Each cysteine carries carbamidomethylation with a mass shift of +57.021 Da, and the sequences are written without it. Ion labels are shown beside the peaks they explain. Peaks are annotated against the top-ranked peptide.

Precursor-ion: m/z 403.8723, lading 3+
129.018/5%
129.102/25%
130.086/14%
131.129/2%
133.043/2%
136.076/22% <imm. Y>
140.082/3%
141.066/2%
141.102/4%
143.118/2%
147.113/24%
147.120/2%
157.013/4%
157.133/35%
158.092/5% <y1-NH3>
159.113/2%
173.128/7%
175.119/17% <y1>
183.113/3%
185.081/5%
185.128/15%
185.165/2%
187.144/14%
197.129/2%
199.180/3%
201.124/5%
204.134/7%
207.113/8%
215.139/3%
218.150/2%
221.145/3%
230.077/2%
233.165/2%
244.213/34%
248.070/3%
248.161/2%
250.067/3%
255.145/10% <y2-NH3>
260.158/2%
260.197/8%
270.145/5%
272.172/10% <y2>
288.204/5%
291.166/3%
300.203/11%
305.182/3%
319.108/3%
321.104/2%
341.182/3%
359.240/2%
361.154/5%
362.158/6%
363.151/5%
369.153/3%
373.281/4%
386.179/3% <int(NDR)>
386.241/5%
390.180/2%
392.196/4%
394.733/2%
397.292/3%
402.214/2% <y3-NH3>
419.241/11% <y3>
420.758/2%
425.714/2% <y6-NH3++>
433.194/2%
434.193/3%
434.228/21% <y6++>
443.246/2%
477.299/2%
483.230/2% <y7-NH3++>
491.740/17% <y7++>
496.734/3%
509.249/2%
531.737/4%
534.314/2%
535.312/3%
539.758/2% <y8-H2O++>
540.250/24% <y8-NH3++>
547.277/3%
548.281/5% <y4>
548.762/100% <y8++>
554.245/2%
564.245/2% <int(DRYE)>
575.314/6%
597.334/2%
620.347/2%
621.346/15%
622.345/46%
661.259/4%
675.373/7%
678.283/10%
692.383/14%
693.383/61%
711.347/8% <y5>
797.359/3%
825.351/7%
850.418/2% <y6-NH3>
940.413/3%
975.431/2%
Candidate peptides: {"INDRYEFPR": "almost certain, 99%"}
Modified residues: none
Theoretical neutral mass: 1208.5938 Da
Bonds covered: 8 of 8
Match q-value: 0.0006
Taxon: Entamoeba histolytica
Measured neutral mass: 1208.595 Da
Stretches of unproven order: none

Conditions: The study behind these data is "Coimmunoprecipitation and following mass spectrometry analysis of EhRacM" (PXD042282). Organism(s): Entamoeba histolytica HM-1:IMSS. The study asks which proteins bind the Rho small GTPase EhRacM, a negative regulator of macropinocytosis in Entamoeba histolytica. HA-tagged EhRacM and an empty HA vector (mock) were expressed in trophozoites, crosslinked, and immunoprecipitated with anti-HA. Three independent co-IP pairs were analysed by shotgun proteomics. Sample details: strain: HM-1:IMSS; material: trophozoites; genotype: empty vector (pEhEx-HA mock); treatment: DSP crosslinking; medium: BIS medium; extract: anti-HA co-immunoprecipitation eluate. enzyme=trypsin. Instrument = Orbitrap Fusion Lumos.